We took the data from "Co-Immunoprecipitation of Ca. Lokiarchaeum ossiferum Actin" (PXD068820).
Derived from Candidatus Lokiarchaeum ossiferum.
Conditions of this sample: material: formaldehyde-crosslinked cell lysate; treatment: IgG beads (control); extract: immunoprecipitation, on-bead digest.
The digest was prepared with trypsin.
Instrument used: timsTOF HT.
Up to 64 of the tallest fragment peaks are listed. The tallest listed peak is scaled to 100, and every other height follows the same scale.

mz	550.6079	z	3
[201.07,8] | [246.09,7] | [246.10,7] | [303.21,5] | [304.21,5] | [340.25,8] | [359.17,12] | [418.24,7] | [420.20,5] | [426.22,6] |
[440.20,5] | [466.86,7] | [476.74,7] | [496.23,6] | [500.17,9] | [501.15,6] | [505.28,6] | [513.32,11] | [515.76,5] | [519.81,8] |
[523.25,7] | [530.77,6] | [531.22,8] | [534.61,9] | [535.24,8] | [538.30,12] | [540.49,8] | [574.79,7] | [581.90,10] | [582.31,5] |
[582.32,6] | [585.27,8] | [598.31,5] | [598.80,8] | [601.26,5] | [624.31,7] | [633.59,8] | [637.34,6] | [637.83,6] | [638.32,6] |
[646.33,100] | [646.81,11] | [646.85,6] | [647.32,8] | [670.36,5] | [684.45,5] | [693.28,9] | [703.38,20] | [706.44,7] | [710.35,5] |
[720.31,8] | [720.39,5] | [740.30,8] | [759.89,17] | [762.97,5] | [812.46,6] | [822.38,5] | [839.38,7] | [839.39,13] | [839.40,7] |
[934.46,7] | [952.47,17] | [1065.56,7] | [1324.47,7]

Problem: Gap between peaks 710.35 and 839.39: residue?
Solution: The distance between the peaks is 129.04, which fits the residue mass of glutamate (E), 129.04.

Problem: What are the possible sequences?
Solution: MNIPEIIEEYDRK - confident, 99%

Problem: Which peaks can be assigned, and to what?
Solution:
y2	303.21
b3	359.17
y3	418.24
y6++	420.20
y7++	476.74
internal-IEEY	535.24
internal-PEIIE	582.31
b5	585.27
y10-H2O++	637.34
y10++	646.33
y5	710.35
y12++	759.89
y6	839.39
y7-H2O	934.46
y7	952.47
y8	1065.56

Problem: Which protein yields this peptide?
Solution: Aromatic-amino-acid aminotransferase 2 (NEF87_002444, A0ABY6HUD6), residues 284 to 296.

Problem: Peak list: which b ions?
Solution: b3 and b5.

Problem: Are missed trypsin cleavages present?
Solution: 1 left uncut: after R12.